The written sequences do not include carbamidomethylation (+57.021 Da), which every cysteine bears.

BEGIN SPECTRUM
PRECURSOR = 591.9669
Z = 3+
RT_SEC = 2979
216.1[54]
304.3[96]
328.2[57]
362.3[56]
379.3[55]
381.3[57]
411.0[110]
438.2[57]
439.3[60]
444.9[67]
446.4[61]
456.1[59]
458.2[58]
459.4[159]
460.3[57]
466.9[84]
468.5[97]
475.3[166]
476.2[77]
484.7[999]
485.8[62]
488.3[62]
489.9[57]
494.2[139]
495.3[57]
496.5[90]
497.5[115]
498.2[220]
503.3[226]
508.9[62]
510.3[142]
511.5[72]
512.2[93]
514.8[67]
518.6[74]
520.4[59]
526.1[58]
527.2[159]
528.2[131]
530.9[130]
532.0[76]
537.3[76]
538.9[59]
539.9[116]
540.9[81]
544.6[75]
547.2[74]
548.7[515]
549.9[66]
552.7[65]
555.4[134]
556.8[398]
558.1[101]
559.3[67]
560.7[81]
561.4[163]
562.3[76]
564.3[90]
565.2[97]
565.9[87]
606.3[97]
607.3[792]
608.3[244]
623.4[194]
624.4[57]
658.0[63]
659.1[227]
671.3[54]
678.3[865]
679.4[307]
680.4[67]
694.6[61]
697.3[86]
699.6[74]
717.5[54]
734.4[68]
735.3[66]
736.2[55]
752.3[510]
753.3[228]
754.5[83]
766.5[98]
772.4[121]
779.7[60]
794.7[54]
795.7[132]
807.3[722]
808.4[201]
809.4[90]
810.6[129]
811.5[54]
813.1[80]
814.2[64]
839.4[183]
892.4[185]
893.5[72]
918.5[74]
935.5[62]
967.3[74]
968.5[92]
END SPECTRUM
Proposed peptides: {"K[Label:13C(6)15N(2)]NQDEESQEAPELLK[Label:13C(6)15N(2)]": "99%"}
Modified residues: a heavy SILAC label on K1 and a heavy SILAC label on K15 | Calculated monoisotopic mass: 1772.8763 Da | Error: +1.4 ppm | Cleavages seen: 10 of 14 | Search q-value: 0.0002 | Protein match: ATP-binding cassette sub-family F member 1 (ABCF1, Q8NE71) | Protein's organism: Homo sapiens | Observed mass: 1772.879 Da | Residues whose order the peaks leave open: K1-Q3, L13-K15
What each peak is:
- y3, 381.3
- y4, 510.3
- y5, 607.3
- y5^2+, 304.3
- y6, 678.3
- y7, 807.3
- y8, 935.5
- y8^2+, 468.5
- y9^2+, 512.2
- b3, 379.3
- b4, 494.2
- b5, 623.4
- b6, 752.3
- b7, 839.4
- b8, 967.3
- b8^2+, 484.7
- b9^2+, 548.7
- b12^2+, 697.3
- b8-H2O^2+, 475.3
- b14^2+ or y14-H2O^2+, 810.6
- b4 isotope, 495.3
- y5 isotope, 608.3
- b5 isotope, 624.4
- y6 isotope, 679.4
- b6 isotope, 753.3
- y7 isotope, 808.4

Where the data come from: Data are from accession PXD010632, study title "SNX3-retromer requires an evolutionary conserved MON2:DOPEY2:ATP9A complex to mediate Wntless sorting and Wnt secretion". Biological source: Homo sapiens. Recorded for this sample: strain: RPE-1; material: cell lysate; extract: GFP nanotrap immunoprecipitation; silac channels: GFP (light), GFP-SNX3 (medium), GFP-SNX12 (heavy). Proteolytic enzyme: trypsin. MS/MS on LTQ Orbitrap Velos, fragmentation by CID. Fragments were measured at unit resolution, so match them within 0.5 m/z.